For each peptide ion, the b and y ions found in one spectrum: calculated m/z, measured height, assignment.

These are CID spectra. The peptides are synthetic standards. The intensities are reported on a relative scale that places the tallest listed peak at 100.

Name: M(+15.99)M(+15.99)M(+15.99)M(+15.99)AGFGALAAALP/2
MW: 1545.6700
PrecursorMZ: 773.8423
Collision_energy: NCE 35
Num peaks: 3
589.149 7 b4
660.186 100 b5
1318.530 3 b13

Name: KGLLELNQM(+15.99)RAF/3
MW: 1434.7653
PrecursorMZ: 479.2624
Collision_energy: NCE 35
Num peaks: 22
166.086 42 y1
237.123 5 y2
271.171 5 b5²⁺
299.208 3 b3
327.713 8 b6²⁺
334.663 34 y5²⁺
384.734 16 b7²⁺
391.684 37 y6²⁺
393.224 39 y3
412.292 18 b4
448.764 42 b8²⁺
512.748 8 y8²⁺
522.281 21 b9²⁺
540.260 45 y4
541.334 55 b5
569.290 5 y9²⁺
600.332 21 b10²⁺
635.850 100 b11²⁺
654.419 34 b6
668.318 32 y5
768.461 16 b7
782.361 8 y6

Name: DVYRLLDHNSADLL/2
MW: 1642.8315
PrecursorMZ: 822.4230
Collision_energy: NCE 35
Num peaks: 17
506.764 2 b8²⁺
534.267 2 b4
563.786 5 b9²⁺
607.302 7 b10²⁺
633.844 4 y11²⁺
642.820 7 b11²⁺
647.351 2 b5
700.334 100 b12²⁺
715.375 2 y12²⁺
756.876 23 b13²⁺
760.435 11 b6
764.910 4 y13²⁺
769.384 9 y7
875.462 14 b7
884.411 4 y8
1012.521 8 b8
1126.564 3 b9

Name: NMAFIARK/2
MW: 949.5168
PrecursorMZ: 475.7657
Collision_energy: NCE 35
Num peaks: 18
147.113 2 y1
244.171 1 y4²⁺
246.091 45 b2
303.214 5 y2
317.128 41 b3
317.705 6 y5²⁺
353.224 22 y6²⁺
374.251 24 y3
402.713 5 b7²⁺
418.744 20 y7²⁺
464.196 16 b4
487.335 36 y4
577.280 7 b5
634.404 87 y5
648.317 3 b6
705.441 100 y6
804.419 13 b7
836.481 2 y7

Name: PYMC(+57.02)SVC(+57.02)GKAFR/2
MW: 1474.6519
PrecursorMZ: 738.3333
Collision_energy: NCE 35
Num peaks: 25
261.123 26 b2
322.187 10 y2
369.689 16 y6²⁺
392.164 18 b3
393.224 28 y3
462.740 5 y8²⁺
521.319 7 y4
542.225 25 b9²⁺
552.195 24 b4
577.743 3 b10²⁺
578.341 46 y5
608.275 100 y10²⁺
639.227 11 b5
651.277 2 b11²⁺
689.807 50 y11²⁺
837.440 27 y7
898.326 8 b7
924.472 62 y8
955.347 1 b8
1083.442 16 b9
1084.503 76 y9
1154.479 11 b10
1215.543 49 y10
1301.548 23 b11
1378.606 5 y11

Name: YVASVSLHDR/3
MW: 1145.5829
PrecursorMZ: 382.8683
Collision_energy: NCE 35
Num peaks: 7
263.139 13 b2
363.698 4 y6²⁺
407.214 4 y7²⁺
427.205 1 y3
442.733 100 y8²⁺
492.267 4 y9²⁺
627.321 1 y5

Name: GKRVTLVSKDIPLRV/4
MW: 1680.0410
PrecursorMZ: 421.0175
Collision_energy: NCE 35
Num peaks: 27
242.666 42 y4²⁺
271.674 4 b5²⁺
274.187 2 y2
299.208 5 y5²⁺
328.216 9 b6²⁺
342.225 1 b3
356.721 15 y6²⁺
362.221 38 b10³⁺
377.750 8 b7²⁺
387.271 16 y3
399.915 81 b11³⁺
432.266 2 b12³⁺
441.293 3 b4
464.285 7 y8²⁺
484.324 100 y4
485.314 43 b9²⁺
499.315 4 y13³⁺
513.819 16 y9²⁺
521.995 2 b14³⁺
542.341 28 b5
570.361 11 y10²⁺
597.408 9 y5
599.369 18 b11²⁺
655.425 11 b6
712.435 3 y6
754.493 4 b7
841.525 2 b8

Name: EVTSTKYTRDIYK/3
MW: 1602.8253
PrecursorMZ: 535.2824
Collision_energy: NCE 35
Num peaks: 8
423.260 27 y3
479.753 13 y7²⁺
543.801 7 y8²⁺
591.293 13 b10²⁺
594.325 20 y9²⁺
637.841 40 y10²⁺
688.364 100 y11²⁺
729.367 33 b12²⁺

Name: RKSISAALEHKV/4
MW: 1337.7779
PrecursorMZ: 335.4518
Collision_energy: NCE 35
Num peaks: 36
118.086 3 y1
143.105 4 b2²⁺
171.432 1 y4³⁺
186.621 3 b3²⁺
192.124 8 y3²⁺
215.134 3 b6³⁺
238.813 1 b7³⁺
243.163 5 b4²⁺
246.181 6 y2
256.645 21 y4²⁺
276.508 2 b8³⁺
285.203 25 b2
286.679 11 b5²⁺
313.187 14 y5²⁺
319.522 7 b9³⁺
322.198 4 b6²⁺
323.191 8 y9³⁺
348.706 17 y6²⁺
357.716 12 b7²⁺
365.209 5 b10³⁺
372.235 3 b3
383.240 17 y3
384.224 9 y7²⁺
394.900 6 y11³⁺
407.907 44 b11³⁺
414.259 100 b8²⁺
427.740 34 y8²⁺
478.780 4 b9²⁺
484.282 3 y9²⁺
485.319 4 b4
512.283 6 y4
527.798 7 y10²⁺
547.309 2 b10²⁺
572.352 2 b5
625.367 2 y5
696.404 2 y6

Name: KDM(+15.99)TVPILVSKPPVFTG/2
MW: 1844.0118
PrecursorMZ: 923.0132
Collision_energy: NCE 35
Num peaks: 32
324.155 2 y3
391.165 3 b3
416.732 2 y8²⁺
423.224 2 y4
457.754 2 b8²⁺
492.212 4 b4
520.277 3 y5
550.805 2 b10²⁺
591.281 31 b5
617.329 47 y6
663.378 2 b12²⁺
688.333 3 b6
711.905 1 b13²⁺
745.424 7 y7
761.439 8 b14²⁺
801.417 14 b7
832.456 20 y8
834.973 5 b15²⁺
858.966 9 y16²⁺
885.497 25 b16²⁺
914.502 11 b8
931.525 9 y9
1013.570 17 b9
1044.609 10 y10
1100.602 5 b10
1157.693 2 y11
1228.697 23 b11
1254.746 100 y12
1325.750 2 b12
1353.814 2 y13
1454.862 3 y14
1601.897 1 y15

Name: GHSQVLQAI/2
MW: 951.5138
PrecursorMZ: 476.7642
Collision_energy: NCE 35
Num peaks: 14
195.088 1 b2
203.139 19 y2
311.669 11 b6²⁺
331.198 13 y3
375.698 6 b7²⁺
410.178 2 b4
411.217 100 b8²⁺
444.282 11 y4
448.253 4 y8²⁺
509.247 10 b5
543.350 2 y5
622.331 20 b6
750.389 43 b7
821.426 20 b8

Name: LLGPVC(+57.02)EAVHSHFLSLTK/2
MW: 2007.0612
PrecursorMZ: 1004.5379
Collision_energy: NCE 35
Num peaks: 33
361.245 2 y3
448.277 7 y4
480.318 1 b5
561.361 7 y5
650.827 1 b12²⁺
708.429 12 y6
724.361 11 b13²⁺
764.882 8 y13²⁺
769.391 4 b7
780.903 14 b14²⁺
824.419 10 b15²⁺
840.428 3 b8
845.488 11 y7
862.943 28 y15²⁺
880.961 15 b16²⁺
891.454 100 y16²⁺
931.485 10 b17²⁺
932.520 29 y8
939.497 11 b9
947.996 10 y17²⁺
1069.579 36 y9
1076.556 14 b10
1163.588 6 b11
1168.647 13 y10
1239.684 16 y11
1300.647 9 b12
1368.727 6 y12
1447.715 8 b13
1528.758 11 y13
1560.799 13 b14
1647.831 2 b15
1760.915 3 b16
1781.900 2 y16